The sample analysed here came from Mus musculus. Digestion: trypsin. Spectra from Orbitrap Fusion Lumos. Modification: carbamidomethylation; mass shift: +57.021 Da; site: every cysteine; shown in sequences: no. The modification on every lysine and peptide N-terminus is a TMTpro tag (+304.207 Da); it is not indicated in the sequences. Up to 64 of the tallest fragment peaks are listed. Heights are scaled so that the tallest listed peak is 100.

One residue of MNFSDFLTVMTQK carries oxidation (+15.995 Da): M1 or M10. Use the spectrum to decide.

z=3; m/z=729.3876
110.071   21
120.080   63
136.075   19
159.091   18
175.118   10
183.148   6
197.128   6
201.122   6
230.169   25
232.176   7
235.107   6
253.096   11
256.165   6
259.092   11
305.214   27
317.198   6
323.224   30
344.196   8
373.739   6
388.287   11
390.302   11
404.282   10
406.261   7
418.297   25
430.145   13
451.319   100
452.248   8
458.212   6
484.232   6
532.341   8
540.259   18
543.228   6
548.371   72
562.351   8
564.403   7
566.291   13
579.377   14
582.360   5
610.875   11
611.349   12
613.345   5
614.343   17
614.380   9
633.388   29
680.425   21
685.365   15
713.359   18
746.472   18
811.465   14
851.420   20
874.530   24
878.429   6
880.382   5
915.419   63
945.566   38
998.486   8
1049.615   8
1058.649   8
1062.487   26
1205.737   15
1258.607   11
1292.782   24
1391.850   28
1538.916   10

So it is M1: M[+15.9949]NFSDFLTVMTQK. Putting the modification on M1 matches b3 at 713.359, b5 at 915.419 and b6 at 1062.487; putting it on M10 does not.

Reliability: 99%
Peak identities: 120.080 = imm. F, 305.214 = whole tag, 451.319 = y1, 452.248 = b1, 562.351 = y2-NH3, 566.291 = b2, 579.377 = y2, 680.425 = y3, 685.365 = a3, 713.359 = b3, 811.465 = y4, 851.420 = b5-CH4SO, 915.419 = b5, 998.486 = b6-CH4SO, 1062.487 = b6, 1258.607 = b8-H2O